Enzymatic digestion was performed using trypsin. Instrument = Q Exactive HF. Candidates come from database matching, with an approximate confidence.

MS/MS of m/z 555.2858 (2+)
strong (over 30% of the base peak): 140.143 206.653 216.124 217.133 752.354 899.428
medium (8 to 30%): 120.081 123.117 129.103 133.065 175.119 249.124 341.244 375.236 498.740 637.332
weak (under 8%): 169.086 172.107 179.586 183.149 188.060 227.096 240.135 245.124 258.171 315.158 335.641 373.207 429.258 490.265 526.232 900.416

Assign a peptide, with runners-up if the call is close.
- IPFDFDISR - near certain

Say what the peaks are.
ion	m/z
y1	175.119
y3	375.236
y4	490.265
y5	637.332
y6	752.354
y7	899.428
y8^2+	498.740
y2-NH3	245.124
a2	183.149
F immonium	120.081

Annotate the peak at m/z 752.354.
The peak at m/z 752.354 is assigned to y6, which represents the last 6 residues (DFDISR), charge 1+.

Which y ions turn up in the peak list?
y1, y3, y4, y5, y6, y7 and y8.

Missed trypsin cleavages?
None.

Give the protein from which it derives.
Uncharacterized protein (PFDSM3638_06675, A0A5C0XSZ3), residues 92 to 100.